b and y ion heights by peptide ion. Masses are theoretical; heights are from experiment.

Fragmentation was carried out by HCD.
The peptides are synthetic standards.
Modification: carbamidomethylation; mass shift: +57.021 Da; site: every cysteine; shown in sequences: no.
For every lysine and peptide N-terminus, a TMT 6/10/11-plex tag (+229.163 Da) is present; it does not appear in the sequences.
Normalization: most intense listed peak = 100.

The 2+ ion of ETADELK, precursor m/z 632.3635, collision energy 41
359.213 56 b1+
376.276 88 y1+
460.260 23 b2+
489.360 40 y2+
531.298 11 b3+
618.402 58 y3+
646.325 100 b4+
775.367 70 b5+
804.466 10 y5+
888.451 25 b6+
905.514 36 y6+

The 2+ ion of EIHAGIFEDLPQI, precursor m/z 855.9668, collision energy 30
260.160 7 y2+
357.213 90 y3+
359.213 2 b1+
425.753 9 b6++
470.297 5 y4+
472.297 3 b2+
499.287 4 b7++
563.808 9 b8++
609.356 11 b3+
621.322 100 b9++
677.864 39 b10++
680.393 9 b4+
726.390 9 b11++
737.414 7 b5+
790.420 12 b12++
850.498 13 b6+
997.567 6 b7+
1126.609 5 b8+
1241.636 30 b9+
1354.720 30 b10+

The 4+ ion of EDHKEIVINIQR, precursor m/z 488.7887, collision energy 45
175.119 28 y1+
303.178 10 y2+
306.153 59 b3++
323.524 31 b4+++
359.213 14 b1+
366.538 29 b5+++
404.233 2 b6+++
416.262 10 y3+
474.240 100 b2+
484.782 24 b4++
530.305 29 y4+
549.303 43 b5++
605.845 7 b6++
611.299 6 b3+
643.389 23 y5+
655.379 2 b7++
742.457 11 y6+
855.541 2 y7+
984.584 1 y8+

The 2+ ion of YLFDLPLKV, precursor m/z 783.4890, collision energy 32
393.234 37 b1+
475.344 14 y2+
506.318 31 b2+
588.428 3 y3+
653.386 15 b3+
685.481 68 y4+
724.950 59 b8++
768.413 100 b4+
798.565 68 y5+
881.497 37 b5+
913.592 16 y6+
978.550 3 b6+
1060.660 24 y7+
1091.634 5 b7+
1173.745 20 y8+

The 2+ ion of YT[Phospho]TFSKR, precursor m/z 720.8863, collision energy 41
175.119 100 y1+
383.742 3 y4++
393.234 76 b1+
434.266 21 y5++
532.377 13 y2+
619.409 17 y3+
766.477 21 y4+
867.525 46 y5+

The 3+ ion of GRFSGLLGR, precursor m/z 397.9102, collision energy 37
173.116 2 y3++
175.119 68 y1+
222.150 34 b2++
232.140 46 y2+
287.192 16 b1+
295.684 7 b3++
339.200 4 b4++
345.224 100 y3+
367.711 41 b5++
424.253 47 b6++
443.293 3 b2+
453.269 4 y8++
458.309 35 y4+
480.795 16 b7++
509.306 21 b8++
515.330 90 y5+
590.361 2 b3+
602.362 81 y6+
734.415 14 b5+
749.430 51 y7+
847.499 16 b6+

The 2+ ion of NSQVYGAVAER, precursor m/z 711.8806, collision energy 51
175.119 91 y1+
304.162 7 y2+
344.213 52 b1+
375.199 8 y3+
431.245 46 b2+
474.267 4 y4+
545.304 3 y5+
559.304 100 b3+
602.326 6 y6+
658.372 41 b4+
765.389 4 y7+
821.435 10 b5+
864.457 1 y8+
878.457 15 b6+
949.494 2 b7+

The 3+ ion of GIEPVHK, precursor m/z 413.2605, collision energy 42
257.171 34 y2++
287.192 28 b1+
376.276 79 y1+
400.276 60 b2+
513.335 38 y2+
529.318 100 b3+
612.403 4 y3+
626.371 14 b4+
709.456 3 y4+
725.440 3 b5+

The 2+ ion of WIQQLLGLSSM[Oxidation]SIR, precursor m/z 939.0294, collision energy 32
175.119 21 y1+
288.203 4 y2+
375.235 7 y3+
416.250 62 b1+
529.334 54 b2+
609.302 5 y5+
657.392 34 b3+
696.334 11 y6+
785.451 43 b4+
809.419 5 y7+
866.440 34 y8+
898.535 100 b5+
979.524 24 y9+
1011.619 58 b6+
1068.640 25 b7+
1092.608 17 y10+
1181.724 29 b8+
1220.667 16 y11+
1268.756 9 b9+
1348.725 36 y12+
1355.788 5 b10+
1461.809 26 y13+
1589.856 2 b12+
1702.940 5 b13+